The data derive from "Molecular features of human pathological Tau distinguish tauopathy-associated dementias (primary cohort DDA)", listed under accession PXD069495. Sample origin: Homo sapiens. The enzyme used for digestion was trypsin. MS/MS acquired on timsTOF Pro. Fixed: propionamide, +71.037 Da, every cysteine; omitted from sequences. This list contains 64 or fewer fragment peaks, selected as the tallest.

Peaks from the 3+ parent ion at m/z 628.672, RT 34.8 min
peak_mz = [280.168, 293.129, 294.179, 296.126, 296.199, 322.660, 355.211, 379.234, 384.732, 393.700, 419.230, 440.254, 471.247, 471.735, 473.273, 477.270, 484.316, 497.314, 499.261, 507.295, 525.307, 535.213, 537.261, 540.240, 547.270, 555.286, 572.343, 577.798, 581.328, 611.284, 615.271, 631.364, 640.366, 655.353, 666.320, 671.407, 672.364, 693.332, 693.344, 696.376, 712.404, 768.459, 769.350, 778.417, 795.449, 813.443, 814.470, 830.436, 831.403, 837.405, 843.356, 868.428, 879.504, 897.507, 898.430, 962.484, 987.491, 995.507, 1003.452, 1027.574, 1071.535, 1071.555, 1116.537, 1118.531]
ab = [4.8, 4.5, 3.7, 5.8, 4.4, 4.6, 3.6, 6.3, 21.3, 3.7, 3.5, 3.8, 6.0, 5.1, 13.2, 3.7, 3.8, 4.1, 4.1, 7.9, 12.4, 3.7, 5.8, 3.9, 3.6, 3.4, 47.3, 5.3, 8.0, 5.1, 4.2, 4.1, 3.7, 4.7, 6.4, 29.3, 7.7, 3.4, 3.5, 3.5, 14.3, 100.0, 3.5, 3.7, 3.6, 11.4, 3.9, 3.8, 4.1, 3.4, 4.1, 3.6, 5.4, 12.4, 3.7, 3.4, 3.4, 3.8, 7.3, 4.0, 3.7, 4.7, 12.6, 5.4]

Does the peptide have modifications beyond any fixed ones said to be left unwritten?
No modifications to list.

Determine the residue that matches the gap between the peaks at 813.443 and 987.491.
The gap comes to 174.048. The residue that fits is cysteine (C) with propionamide, residue mass 174.046.

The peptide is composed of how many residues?
It has 16 residues.

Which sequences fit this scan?
IKELNNTCEPVVTQPK (99%)

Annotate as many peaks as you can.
[(473.273, "y4"), (572.343, "y5"), (671.407, "y6"), (768.459, "y7"), (384.732, "y7(2+)"), (897.507, "y8"), (1071.555, "y9"), (484.316, "b4"), (712.404, "b6"), (813.443, "b7"), (987.491, "b8"), (1116.537, "b9"), (879.504, "y8-H2O"), (440.254, "y8-H2O(2+)"), (577.798, "y10-H2O(2+)"), (581.328, "b5-NH3"), (795.449, "b7-H2O"), (296.199, "internal-PVV"), (525.307, "internal-PVVTQ")]

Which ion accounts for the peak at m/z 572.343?
The ion at m/z 572.343 is y5, corresponding to the last 5 residues (VTQPK), charge 1+.